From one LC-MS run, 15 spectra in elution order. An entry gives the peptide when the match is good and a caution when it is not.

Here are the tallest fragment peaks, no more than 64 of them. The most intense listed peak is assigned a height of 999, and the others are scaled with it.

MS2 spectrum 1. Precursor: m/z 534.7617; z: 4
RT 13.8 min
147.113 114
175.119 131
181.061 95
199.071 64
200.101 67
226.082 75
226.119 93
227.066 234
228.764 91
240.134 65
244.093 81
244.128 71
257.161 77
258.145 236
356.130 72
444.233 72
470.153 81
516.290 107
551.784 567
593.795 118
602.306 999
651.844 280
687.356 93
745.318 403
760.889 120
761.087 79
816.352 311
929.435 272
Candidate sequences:
#1 EDQDKFAVTSQNRAEAAQK, 90%
Precursor mass error: -3.1 ppm; Share of listed intensity explained: 77%; Taxon: Caulobacter vibrioides
Peaks accounted for:
147.113 114 = y1
175.119 131 = ?
181.061 95 = ?
199.071 64 = ?
200.101 67 = int. AQ
226.082 75 = ?
226.119 93 = ?
227.066 234 = b2-H2O
228.764 91 = ?
240.134 65 = ?
244.093 81 = int. DQ
244.128 71 = int. DK
257.161 77 = y2-H2O
258.145 236 = y2-NH3
356.130 72 = ?
444.233 72 = y8(2+)
470.153 81 = b4-H2O
516.290 107 = ?
551.784 567 = y10(2+)
593.795 118 = y11-NH3(2+)
602.306 999 = y11(2+)
651.844 280 = y12(2+)
687.356 93 = y13(2+)
745.318 403 = b6-H2O
760.889 120 = y14(2+)
761.087 79 = ?
816.352 311 = b7-H2O
929.435 272 = ?

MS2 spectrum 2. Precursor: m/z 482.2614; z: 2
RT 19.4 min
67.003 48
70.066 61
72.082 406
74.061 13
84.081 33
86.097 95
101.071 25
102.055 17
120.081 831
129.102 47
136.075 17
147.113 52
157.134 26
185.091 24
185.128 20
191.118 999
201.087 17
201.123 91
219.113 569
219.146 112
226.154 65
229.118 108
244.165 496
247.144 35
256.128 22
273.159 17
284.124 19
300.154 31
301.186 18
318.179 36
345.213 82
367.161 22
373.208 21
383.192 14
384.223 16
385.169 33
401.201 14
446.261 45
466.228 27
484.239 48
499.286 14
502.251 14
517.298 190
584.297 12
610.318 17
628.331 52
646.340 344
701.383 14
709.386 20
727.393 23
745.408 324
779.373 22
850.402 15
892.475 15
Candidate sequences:
#1 AFVEATTPK, 99%
Precursor mass error: +1.0 ppm; Share of listed intensity explained: 88%; Taxon: Caulobacter vibrioides
Peaks accounted for:
67.003 48 = ?
70.066 61 = imm P
72.082 406 = imm V
74.061 13 = imm T
84.081 33 = imm K-NH3
86.097 95 = ?
101.071 25 = ?
102.055 17 = imm E
120.081 831 = imm F
129.102 47 = y1-H2O
136.075 17 = ?
147.113 52 = y1
157.134 26 = ?
185.091 24 = ?
185.128 20 = ?
191.118 999 = a2
201.087 17 = int. EA
201.123 91 = int. VE-CO
219.113 569 = b2
219.146 112 = ?
226.154 65 = y2-H2O
229.118 108 = int. VE
244.165 496 = y2
247.144 35 = int. FV
256.128 22 = ?
273.159 17 = ?
284.124 19 = ?
300.154 31 = int. VEA
301.186 18 = ?
318.179 36 = b3
345.213 82 = y3
367.161 22 = ?
373.208 21 = y7(2+)
383.192 14 = ?
384.223 16 = ?
385.169 33 = ?
401.201 14 = int. VEAT
446.261 45 = y4
466.228 27 = ?
484.239 48 = ?
499.286 14 = y5-H2O
502.251 14 = ?
517.298 190 = y5
584.297 12 = ?
610.318 17 = ?
628.331 52 = y6-H2O
646.340 344 = y6
701.383 14 = ?
709.386 20 = ?
727.393 23 = y7-H2O
745.408 324 = y7
779.373 22 = ?
850.402 15 = ?
892.475 15 = y8

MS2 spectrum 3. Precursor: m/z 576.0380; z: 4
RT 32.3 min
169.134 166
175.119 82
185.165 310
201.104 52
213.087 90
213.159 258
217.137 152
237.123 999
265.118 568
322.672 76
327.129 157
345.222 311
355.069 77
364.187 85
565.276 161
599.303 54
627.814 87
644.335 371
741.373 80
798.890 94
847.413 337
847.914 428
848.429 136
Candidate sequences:
#1 TYVIMPDNIGHGGSSKPSDGLR, 90%
Precursor mass error: +0.4 ppm; Share of listed intensity explained: 89%; Taxon: Caulobacter vibrioides
Peaks accounted for:
169.134 166 = ?
175.119 82 = y1
185.165 310 = int. VI-CO
201.104 52 = ?
213.087 90 = int. PD
213.159 258 = int. VI
217.137 152 = ?
237.123 999 = a2
265.118 568 = b2
322.672 76 = y6(2+)
327.129 157 = int. PDN
345.222 311 = y3
355.069 77 = ?
364.187 85 = b3
565.276 161 = y17(3+)
599.303 54 = y12(2+)
627.814 87 = y13(2+)
644.335 371 = y6
741.373 80 = y15(2+)
798.890 94 = y16(2+)
847.413 337 = y17(2+)
847.914 428 = y17(2+) 13C
848.429 136 = ?

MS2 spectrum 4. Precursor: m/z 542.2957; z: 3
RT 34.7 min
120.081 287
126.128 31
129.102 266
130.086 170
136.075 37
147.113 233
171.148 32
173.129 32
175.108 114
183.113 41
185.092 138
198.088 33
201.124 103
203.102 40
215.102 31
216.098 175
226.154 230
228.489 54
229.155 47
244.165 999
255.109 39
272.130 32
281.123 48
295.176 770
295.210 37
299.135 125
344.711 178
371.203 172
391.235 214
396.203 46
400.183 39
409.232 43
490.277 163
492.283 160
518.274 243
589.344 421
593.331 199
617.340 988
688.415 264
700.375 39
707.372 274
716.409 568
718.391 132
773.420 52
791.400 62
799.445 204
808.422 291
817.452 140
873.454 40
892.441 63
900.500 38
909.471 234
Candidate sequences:
#1 VDRFVVTTNTTFPK, 99%
Precursor mass error: +2.0 ppm; Share of listed intensity explained: 82%; Taxon: Caulobacter vibrioides
Peaks accounted for:
120.081 287 = imm F
126.128 31 = ?
129.102 266 = y1-H2O
130.086 170 = y1-NH3
136.075 37 = ?
147.113 233 = y1
171.148 32 = ?
173.129 32 = int. VT-CO
175.108 114 = int. TT-CO
183.113 41 = int. VT-H2O
185.092 138 = int. TT-H2O
198.088 33 = int. TN-H2O
201.124 103 = int. VT
203.102 40 = int. TT
215.102 31 = b2
216.098 175 = int. TN
226.154 230 = y2-H2O
228.489 54 = ?
229.155 47 = ?
244.165 999 = y2
255.109 39 = ?
272.130 32 = ?
281.123 48 = ?
295.176 770 = ?
295.210 37 = ?
299.135 125 = ?
344.711 178 = ?
371.203 172 = b3
391.235 214 = y3
396.203 46 = y7-NH3(2+)
400.183 39 = ?
409.232 43 = b7(2+)
490.277 163 = a4
492.283 160 = y4
518.274 243 = b4
589.344 421 = a5
593.331 199 = y5
617.340 988 = b5
688.415 264 = a6
700.375 39 = ?
707.372 274 = y6
716.409 568 = b6
718.391 132 = ?
773.420 52 = ?
791.400 62 = y7-NH3
799.445 204 = b7-H2O
808.422 291 = y7
817.452 140 = b7
873.454 40 = ?
892.441 63 = y8-NH3
900.500 38 = b8-H2O
909.471 234 = y8

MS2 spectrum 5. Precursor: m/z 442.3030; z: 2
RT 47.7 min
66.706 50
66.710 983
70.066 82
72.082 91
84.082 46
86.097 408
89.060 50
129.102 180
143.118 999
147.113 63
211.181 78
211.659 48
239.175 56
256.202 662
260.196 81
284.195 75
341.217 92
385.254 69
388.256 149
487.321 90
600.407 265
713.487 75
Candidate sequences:
#1 VALRRLR, 80%
#2 anything else, 20%
Peaks accounted for:
66.706 50 = ?
66.710 983 = ?
70.066 82 = ?
72.082 91 = imm V
84.082 46 = ?
86.097 408 = imm L/I
89.060 50 = ?
129.102 180 = ?
143.118 999 = a2
147.113 63 = ?
211.181 78 = ?
211.659 48 = ?
239.175 56 = ?
256.202 662 = a3
260.196 81 = ?
284.195 75 = b3
341.217 92 = ?
385.254 69 = ?
388.256 149 = ?
487.321 90 = ?
600.407 265 = y4
713.487 75 = y5

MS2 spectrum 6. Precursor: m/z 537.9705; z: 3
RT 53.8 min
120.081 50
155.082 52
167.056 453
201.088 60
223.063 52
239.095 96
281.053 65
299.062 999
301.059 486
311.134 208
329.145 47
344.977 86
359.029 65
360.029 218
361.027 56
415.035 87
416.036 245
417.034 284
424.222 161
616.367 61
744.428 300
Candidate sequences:
#1 EAQILEALGAGPTTIK, 90%
Precursor mass error: +1.1 ppm; Share of listed intensity explained: 20%; Taxon: Caulobacter vibrioides
Peaks accounted for:
120.081 50 = ?
155.082 52 = ?
167.056 453 = ?
201.088 60 = b2
223.063 52 = ?
239.095 96 = ?
281.053 65 = ?
299.062 999 = ?
301.059 486 = ?
311.134 208 = b3-H2O
329.145 47 = b3
344.977 86 = ?
359.029 65 = ?
360.029 218 = ?
361.027 56 = ?
415.035 87 = ?
416.036 245 = ?
417.034 284 = ?
424.222 161 = b4-H2O
616.367 61 = y6
744.428 300 = y8

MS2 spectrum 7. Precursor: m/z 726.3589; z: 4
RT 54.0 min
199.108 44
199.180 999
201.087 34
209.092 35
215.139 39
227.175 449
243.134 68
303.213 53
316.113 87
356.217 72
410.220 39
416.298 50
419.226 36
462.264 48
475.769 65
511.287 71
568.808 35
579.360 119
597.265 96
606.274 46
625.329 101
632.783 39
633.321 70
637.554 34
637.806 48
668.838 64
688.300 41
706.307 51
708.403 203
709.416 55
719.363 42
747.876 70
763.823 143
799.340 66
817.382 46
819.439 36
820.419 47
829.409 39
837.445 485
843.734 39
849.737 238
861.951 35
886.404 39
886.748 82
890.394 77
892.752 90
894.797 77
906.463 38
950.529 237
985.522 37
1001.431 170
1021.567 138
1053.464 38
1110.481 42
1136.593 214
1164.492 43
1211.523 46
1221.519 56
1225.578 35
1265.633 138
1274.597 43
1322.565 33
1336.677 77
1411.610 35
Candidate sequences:
#1 LIEPTAYRGEDYGTAEDAIEEYLRK, 99%
Precursor mass error: +1.1 ppm; Share of listed intensity explained: 73%; Taxon: Caulobacter vibrioides
Peaks accounted for:
199.108 44 = int. PT
199.180 999 = a2
201.087 34 = int. AE
209.092 35 = ?
215.139 39 = int. IE-CO
227.175 449 = b2
243.134 68 = int. IE
303.213 53 = y2
316.113 87 = int. AED
356.217 72 = b3
410.220 39 = y6-H2O(2+)
416.298 50 = y3
419.226 36 = y6(2+)
462.264 48 = ?
475.769 65 = y7(2+)
511.287 71 = y8(2+)
568.808 35 = ?
579.360 119 = y4
597.265 96 = ?
606.274 46 = ?
625.329 101 = ?
632.783 39 = ?
633.321 70 = y10(2+)
637.554 34 = y22(4+)
637.806 48 = y22(4+) 13C
668.838 64 = y11(2+)
688.300 41 = ?
706.307 51 = ?
708.403 203 = y5
709.416 55 = ?
719.363 42 = y12(2+)
747.876 70 = y13(2+)
763.823 143 = ?
799.340 66 = ?
817.382 46 = y21(3+)
819.439 36 = y6-H2O
820.419 47 = y6-NH3
829.409 39 = y14(2+)
837.445 485 = y6
843.734 39 = ?
849.737 238 = y22(3+)
861.951 35 = ?
886.404 39 = ?
886.748 82 = ?
890.394 77 = ?
892.752 90 = y23(3+)
894.797 77 = ?
906.463 38 = ?
950.529 237 = y7
985.522 37 = ?
1001.431 170 = ?
1021.567 138 = y8
1053.464 38 = ?
1110.481 42 = ?
1136.593 214 = y9
1164.492 43 = ?
1211.523 46 = ?
1221.519 56 = ?
1225.578 35 = y21(2+)
1265.633 138 = y10
1274.597 43 = ?
1322.565 33 = ?
1336.677 77 = y11
1411.610 35 = ?

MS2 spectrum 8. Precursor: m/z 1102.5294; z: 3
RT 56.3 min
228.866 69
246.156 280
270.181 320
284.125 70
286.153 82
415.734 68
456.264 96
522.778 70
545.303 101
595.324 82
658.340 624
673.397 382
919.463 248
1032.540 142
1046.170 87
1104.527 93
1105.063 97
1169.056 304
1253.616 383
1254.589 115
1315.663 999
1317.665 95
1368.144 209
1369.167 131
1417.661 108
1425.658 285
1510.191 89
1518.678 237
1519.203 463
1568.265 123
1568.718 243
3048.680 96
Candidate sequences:
#1 AVVWDNDGLGASYRDEEIPADLMDKAVEAR, 90%
Precursor mass error: -0.2 ppm; Share of listed intensity explained: 68%; Taxon: Caulobacter vibrioides
Peaks accounted for:
228.866 69 = ?
246.156 280 = y2
270.181 320 = b3
284.125 70 = int. PAD
286.153 82 = int. VW
415.734 68 = ?
456.264 96 = b4
522.778 70 = ?
545.303 101 = y5
595.324 82 = ?
658.340 624 = y12(2+)
673.397 382 = y6
919.463 248 = y8
1032.540 142 = y9
1046.170 87 = ?
1104.527 93 = y19(2+)
1105.063 97 = ?
1169.056 304 = ?
1253.616 383 = y23(2+)
1254.589 115 = ?
1315.663 999 = y12
1317.665 95 = ?
1368.144 209 = y25(2+)
1369.167 131 = ?
1417.661 108 = ?
1425.658 285 = y26(2+)
1510.191 89 = y27-NH3(2+)
1518.678 237 = y27(2+)
1519.203 463 = ?
1568.265 123 = ?
1568.718 243 = ?
3048.680 96 = ?

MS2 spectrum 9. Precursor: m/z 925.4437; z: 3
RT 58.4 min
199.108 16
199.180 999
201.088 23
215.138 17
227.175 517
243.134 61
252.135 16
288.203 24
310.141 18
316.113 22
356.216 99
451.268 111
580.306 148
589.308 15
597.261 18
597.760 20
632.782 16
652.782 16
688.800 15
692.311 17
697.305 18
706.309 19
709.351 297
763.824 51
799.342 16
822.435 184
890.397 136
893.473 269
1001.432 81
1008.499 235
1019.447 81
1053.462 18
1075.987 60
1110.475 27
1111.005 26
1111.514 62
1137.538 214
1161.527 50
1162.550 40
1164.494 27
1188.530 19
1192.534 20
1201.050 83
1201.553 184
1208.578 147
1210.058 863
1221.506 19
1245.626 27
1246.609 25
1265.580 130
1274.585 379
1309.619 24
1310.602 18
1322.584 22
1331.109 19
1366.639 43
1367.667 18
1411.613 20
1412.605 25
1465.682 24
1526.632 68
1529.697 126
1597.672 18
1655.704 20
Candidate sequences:
#1 LIEPTAYRGEDYGTAEDAIEEYLR, 99%
Precursor mass error: +0.4 ppm; Share of listed intensity explained: 85%; Taxon: Caulobacter vibrioides
Peaks accounted for:
199.108 16 = int. PT
199.180 999 = a2
201.088 23 = int. AE
215.138 17 = int. IE-CO
227.175 517 = b2
243.134 61 = int. IE
252.135 16 = ?
288.203 24 = y2
310.141 18 = ?
316.113 22 = int. AED
356.216 99 = b3
451.268 111 = y3
580.306 148 = y4
589.308 15 = int. PTAYR
597.261 18 = ?
597.760 20 = ?
632.782 16 = ?
652.782 16 = ?
688.800 15 = ?
692.311 17 = ?
697.305 18 = ?
706.309 19 = ?
709.351 297 = y5
763.824 51 = ?
799.342 16 = ?
822.435 184 = y6
890.397 136 = ?
893.473 269 = y7
1001.432 81 = ?
1008.499 235 = y8
1019.447 81 = ?
1053.462 18 = ?
1075.987 60 = ?
1110.475 27 = ?
1111.005 26 = y19(2+)
1111.514 62 = y19(2+) 13C
1137.538 214 = y9
1161.527 50 = y20(2+)
1162.550 40 = b21(2+)
1164.494 27 = ?
1188.530 19 = ?
1192.534 20 = ?
1201.050 83 = y21-H2O(2+)
1201.553 184 = y21-NH3(2+)
1208.578 147 = y10
1210.058 863 = y21(2+)
1221.506 19 = ?
1245.626 27 = b11
1246.609 25 = ?
1265.580 130 = y22-H2O(2+)
1274.585 379 = y22(2+)
1309.619 24 = y11
1310.602 18 = ?
1322.584 22 = y23-NH3(2+)
1331.109 19 = y23(2+)
1366.639 43 = y12
1367.667 18 = ?
1411.613 20 = ?
1412.605 25 = ?
1465.682 24 = b13
1526.632 68 = ?
1529.697 126 = y13
1597.672 18 = ?
1655.704 20 = ?

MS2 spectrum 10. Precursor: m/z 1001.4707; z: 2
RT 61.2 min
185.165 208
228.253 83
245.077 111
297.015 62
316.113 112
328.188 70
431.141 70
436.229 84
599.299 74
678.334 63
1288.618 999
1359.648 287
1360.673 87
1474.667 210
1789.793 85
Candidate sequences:
#1 IVDEADAPMGSFGLYGFGR, 90%
Precursor mass error: -1.7 ppm; Share of listed intensity explained: 89%; Taxon: Caulobacter vibrioides
Peaks accounted for:
185.165 208 = a2
228.253 83 = ?
245.077 111 = int. DE
297.015 62 = ?
316.113 112 = int. DEA
328.188 70 = b3
431.141 70 = int. DEAD
436.229 84 = y4
599.299 74 = y5
678.334 63 = ?
1288.618 999 = y12
1359.648 287 = y13
1360.673 87 = ?
1474.667 210 = y14
1789.793 85 = y17

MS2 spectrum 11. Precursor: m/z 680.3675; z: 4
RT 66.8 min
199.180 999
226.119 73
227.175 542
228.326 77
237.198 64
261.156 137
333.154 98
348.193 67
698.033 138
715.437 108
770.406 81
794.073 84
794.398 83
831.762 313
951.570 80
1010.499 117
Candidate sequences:
#1 LILATDPDREGEAISWHVLEVLNK, 60%
#2 anything else, 40%
Peaks accounted for:
199.180 999 = a2
226.119 73 = ?
227.175 542 = b2
228.326 77 = ?
237.198 64 = ?
261.156 137 = y2
333.154 98 = ?
348.193 67 = ?
698.033 138 = y18(3+)
715.437 108 = y6
770.406 81 = ?
794.073 84 = ?
794.398 83 = ?
831.762 313 = ?
951.570 80 = y8
1010.499 117 = ?

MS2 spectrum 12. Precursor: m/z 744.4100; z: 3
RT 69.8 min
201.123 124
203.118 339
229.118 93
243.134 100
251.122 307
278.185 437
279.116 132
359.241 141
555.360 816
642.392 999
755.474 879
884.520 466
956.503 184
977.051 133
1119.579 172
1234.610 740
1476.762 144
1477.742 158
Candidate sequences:
#1 FMTIRVEELDLELSPVLAR, 90%
Precursor mass error: +2.3 ppm; Share of listed intensity explained: 87%; Taxon: Caulobacter vibrioides
Peaks accounted for:
201.123 124 = int. LS
203.118 339 = ?
229.118 93 = int. VE
243.134 100 = int. EL
251.122 307 = a2
278.185 437 = y5(2+)
279.116 132 = b2
359.241 141 = y3
555.360 816 = y5
642.392 999 = y6
755.474 879 = y7
884.520 466 = y8
956.503 184 = ?
977.051 133 = y17(2+)
1119.579 172 = b9
1234.610 740 = b10
1476.762 144 = ?
1477.742 158 = ?

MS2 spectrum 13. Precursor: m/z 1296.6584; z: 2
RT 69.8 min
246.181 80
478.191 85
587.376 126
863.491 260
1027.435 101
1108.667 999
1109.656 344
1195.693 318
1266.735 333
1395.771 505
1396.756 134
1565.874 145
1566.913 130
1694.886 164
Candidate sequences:
#1 AYYDGASGLEAVEASPPDLVILDVK, 90%
Precursor mass error: +0.6 ppm; Share of listed intensity explained: 70%; Taxon: Caulobacter vibrioides
Peaks accounted for:
246.181 80 = y2
478.191 85 = ?
587.376 126 = y5
863.491 260 = ?
1027.435 101 = b10
1108.667 999 = y10
1109.656 344 = ?
1195.693 318 = y11
1266.735 333 = y12
1395.771 505 = y13
1396.756 134 = ?
1565.874 145 = y15
1566.913 130 = ?
1694.886 164 = ?

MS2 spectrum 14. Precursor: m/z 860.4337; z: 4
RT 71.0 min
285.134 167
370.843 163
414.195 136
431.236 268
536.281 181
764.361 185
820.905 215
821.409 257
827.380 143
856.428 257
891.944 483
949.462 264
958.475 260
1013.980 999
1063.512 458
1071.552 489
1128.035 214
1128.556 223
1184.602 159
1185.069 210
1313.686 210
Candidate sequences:
#1 FHPATGFSLLLEVEDAALNNRPNDATVDAQGR, 90%
Precursor mass error: +2.7 ppm; Share of listed intensity explained: 87%; Taxon: Caulobacter vibrioides
Peaks accounted for:
285.134 167 = b2
370.843 163 = ?
414.195 136 = b8-H2O(2+)
431.236 268 = y4
536.281 181 = b10(2+)
764.361 185 = y14(2+)
820.905 215 = y15(2+)
821.409 257 = y15(2+) 13C
827.380 143 = b8-H2O
856.428 257 = y16(2+)
891.944 483 = y17(2+)
949.462 264 = y18(2+)
958.475 260 = b9
1013.980 999 = y19(2+)
1063.512 458 = y20(2+)
1071.552 489 = b10
1128.035 214 = y21(2+)
1128.556 223 = ?
1184.602 159 = ?
1185.069 210 = ?
1313.686 210 = b12

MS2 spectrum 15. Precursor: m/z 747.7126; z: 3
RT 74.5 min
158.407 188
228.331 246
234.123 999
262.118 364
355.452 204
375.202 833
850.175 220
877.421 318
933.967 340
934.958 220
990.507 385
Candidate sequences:
#1 NFIIGVEMTEKELQSAFER, 60%
#2 anything else, 40%
Peaks accounted for:
158.407 188 = ?
228.331 246 = ?
234.123 999 = a2
262.118 364 = b2
355.452 204 = ?
375.202 833 = b3
850.175 220 = ?
877.421 318 = y15(2+)
933.967 340 = y16(2+)
934.958 220 = ?
990.507 385 = y17(2+)

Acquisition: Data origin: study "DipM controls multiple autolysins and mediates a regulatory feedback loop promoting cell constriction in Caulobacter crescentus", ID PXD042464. Species: Caulobacter vibrioides. Conditions of this sample: strain: NA1000 derivative; material: cells; extract: anti-FLAG co-immunoprecipitation after formaldehyde crosslinking. The sample was digested using trypsin. Spectra were acquired by HCD fragmentation; the instrument was Q Exactive Plus.